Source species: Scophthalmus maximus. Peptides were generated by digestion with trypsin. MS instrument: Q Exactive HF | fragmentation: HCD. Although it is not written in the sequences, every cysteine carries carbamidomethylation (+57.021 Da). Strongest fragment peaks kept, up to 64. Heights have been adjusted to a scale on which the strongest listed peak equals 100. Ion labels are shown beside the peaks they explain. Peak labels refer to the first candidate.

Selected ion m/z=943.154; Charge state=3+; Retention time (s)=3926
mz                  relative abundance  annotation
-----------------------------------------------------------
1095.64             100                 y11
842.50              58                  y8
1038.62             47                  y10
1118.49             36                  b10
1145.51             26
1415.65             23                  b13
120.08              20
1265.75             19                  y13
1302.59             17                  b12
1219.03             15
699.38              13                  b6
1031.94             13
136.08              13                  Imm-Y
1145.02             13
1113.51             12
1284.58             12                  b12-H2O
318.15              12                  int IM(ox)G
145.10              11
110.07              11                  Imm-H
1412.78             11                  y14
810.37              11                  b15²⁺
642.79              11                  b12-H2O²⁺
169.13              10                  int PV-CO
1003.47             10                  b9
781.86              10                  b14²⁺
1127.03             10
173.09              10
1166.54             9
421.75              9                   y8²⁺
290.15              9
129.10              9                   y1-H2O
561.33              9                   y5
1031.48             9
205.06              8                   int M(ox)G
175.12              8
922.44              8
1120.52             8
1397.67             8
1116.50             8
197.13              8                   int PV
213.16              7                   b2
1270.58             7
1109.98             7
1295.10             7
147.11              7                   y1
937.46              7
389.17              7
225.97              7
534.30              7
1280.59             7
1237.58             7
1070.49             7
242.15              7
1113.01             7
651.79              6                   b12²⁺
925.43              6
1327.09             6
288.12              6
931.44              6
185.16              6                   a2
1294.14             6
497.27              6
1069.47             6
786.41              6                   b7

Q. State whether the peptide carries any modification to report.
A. Reportable modification: yes; oxidation on M14.

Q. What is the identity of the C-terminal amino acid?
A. Lysine (K).

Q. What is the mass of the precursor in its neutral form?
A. 2826.440 Da, obtained as 3 × (m/z − 1.00728).

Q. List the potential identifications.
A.
#1 IVSYHVSGCDPSIM(ox)GIGPVPAITEALK, 0.99